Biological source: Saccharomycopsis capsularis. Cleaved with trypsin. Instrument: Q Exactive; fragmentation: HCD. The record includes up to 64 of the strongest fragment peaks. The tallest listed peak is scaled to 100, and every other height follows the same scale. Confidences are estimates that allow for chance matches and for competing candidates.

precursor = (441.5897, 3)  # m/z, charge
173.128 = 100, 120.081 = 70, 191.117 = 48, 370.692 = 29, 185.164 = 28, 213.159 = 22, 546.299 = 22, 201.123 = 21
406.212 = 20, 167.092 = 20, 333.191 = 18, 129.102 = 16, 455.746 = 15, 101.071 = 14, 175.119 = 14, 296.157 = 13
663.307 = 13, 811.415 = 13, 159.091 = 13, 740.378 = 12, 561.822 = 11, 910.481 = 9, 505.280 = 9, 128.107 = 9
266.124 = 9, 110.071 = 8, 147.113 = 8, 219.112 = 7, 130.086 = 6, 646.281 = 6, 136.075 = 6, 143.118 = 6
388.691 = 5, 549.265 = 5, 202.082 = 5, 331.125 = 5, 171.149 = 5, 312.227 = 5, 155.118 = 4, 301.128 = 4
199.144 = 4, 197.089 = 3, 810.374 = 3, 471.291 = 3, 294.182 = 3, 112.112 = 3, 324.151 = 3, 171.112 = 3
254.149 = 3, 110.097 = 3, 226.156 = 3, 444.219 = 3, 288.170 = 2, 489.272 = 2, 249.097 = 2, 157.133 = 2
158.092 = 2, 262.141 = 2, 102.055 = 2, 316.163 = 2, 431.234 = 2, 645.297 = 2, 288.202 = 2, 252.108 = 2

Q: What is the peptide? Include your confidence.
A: TVLVVAH[Carbamidomethyl]GNSLR
Match confidence: 90%

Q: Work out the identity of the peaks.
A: imm. H (110.071) | internal-VA-CO (143.118) | y1-NH3 (158.092) | internal-VA (171.112) | internal-VV-CO (171.149) | a2 (173.128) | y1 (175.119) | internal-VL-CO (185.164) | internal-VV (199.144) | b2 (201.123) | internal-NS (202.082) | internal-VL (213.159) | internal-H[Carbamidomethyl]G (252.108) | internal-AH[Carbamidomethyl] (266.124) | y2 (288.202) | internal-VLV (312.227) | y6²⁺ (370.692) | y7²⁺ (406.212) | y8²⁺ (455.746) | y4 (489.272) | y9²⁺ (505.280) | y5 (546.299) | y10²⁺ (561.822) | y6 (740.378) | y7 (811.415) | y8 (910.481)

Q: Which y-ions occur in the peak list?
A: y1, y2, y4, y5, y6, y7, y8, y9 and y10.

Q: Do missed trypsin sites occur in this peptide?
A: No.